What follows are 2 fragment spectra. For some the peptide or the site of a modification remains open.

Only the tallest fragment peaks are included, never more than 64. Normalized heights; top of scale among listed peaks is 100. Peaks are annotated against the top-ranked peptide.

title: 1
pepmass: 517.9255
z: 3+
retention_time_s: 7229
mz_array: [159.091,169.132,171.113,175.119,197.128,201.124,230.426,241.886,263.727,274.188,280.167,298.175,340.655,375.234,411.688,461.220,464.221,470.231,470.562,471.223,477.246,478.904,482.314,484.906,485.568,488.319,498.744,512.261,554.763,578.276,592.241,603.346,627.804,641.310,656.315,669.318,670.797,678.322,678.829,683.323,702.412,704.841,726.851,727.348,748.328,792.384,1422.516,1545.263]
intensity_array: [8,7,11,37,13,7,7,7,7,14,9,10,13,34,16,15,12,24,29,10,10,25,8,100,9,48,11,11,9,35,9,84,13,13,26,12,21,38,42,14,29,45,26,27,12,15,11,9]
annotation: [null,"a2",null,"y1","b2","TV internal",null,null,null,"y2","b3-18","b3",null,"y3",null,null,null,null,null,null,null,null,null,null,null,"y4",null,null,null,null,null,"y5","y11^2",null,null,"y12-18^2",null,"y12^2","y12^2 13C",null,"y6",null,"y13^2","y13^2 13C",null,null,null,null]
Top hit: VPTVDVSVVDLTVR plus an iron(III) ion in place of three protons (+52.911 Da), site not determined, strong

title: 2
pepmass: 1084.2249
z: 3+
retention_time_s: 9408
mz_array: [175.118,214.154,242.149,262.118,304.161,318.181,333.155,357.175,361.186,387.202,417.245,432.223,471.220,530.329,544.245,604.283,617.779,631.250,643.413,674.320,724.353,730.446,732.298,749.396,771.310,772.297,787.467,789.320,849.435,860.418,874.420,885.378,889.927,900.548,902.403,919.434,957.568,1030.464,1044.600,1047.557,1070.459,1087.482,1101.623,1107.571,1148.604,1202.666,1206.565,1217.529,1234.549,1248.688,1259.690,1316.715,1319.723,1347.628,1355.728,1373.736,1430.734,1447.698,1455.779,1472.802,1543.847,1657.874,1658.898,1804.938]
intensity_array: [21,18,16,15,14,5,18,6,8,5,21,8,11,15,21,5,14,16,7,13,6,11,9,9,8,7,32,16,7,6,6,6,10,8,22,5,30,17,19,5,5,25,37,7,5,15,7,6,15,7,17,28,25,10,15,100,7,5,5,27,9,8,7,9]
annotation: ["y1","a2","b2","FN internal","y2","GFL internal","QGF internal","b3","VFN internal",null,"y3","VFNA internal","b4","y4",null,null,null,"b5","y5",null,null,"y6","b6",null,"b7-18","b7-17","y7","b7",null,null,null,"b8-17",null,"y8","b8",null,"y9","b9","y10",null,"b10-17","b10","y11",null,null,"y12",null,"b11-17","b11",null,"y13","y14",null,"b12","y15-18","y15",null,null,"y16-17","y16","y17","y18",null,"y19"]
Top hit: [Carbamidomethyl]-LADNC[Carbamidomethyl]TGLQGFLVFNAVGGGTGSGLGSLLLER, weak

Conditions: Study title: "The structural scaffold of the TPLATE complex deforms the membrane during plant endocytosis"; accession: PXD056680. Sample species: Arabidopsis thaliana. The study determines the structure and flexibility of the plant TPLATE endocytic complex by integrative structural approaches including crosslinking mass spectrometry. Protease: trypsin.